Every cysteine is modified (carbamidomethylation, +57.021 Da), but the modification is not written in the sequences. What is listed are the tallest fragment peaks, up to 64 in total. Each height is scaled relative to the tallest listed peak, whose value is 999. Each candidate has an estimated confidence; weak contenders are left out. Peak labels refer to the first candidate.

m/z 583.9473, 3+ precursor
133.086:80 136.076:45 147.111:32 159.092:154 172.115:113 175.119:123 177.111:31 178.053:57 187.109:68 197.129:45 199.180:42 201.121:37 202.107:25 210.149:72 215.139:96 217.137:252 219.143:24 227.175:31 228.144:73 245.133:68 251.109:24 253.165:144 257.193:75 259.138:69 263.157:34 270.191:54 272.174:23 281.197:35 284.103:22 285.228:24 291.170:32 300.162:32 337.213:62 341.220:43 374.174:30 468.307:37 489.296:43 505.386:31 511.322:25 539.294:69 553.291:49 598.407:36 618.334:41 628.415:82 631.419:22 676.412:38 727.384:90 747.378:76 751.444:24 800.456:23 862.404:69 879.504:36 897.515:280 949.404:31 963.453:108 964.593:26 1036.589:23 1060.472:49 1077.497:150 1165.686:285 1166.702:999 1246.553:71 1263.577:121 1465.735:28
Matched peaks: 217.137 a2, 159.092 imm W, 1077.497 y8, 1263.577 y9, 963.453 y7, 747.378 y5, 1246.553 y9-NH3, 862.404 y6, 245.133 b2, 1060.472 y8-NH3, 489.296 y3, 618.334 y4, 147.111 y1, 374.174 b3
First choice: MLELWNTDEEWRK
Confidence in the match: 0.99
Modifications: none | Calculated mass: 1748.8192 Da | Matched intensity: 25% | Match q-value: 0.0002 | Protein match: Uncharacterized protein (LOC112290493, A9TG04) | Protein positions: 391-403

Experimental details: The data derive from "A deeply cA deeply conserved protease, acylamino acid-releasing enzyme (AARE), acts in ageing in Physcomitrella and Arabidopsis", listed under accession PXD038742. Conditions of this sample: organism: Physcomitrella patens. The digest was prepared with trypsin. Instrument = Q Exactive.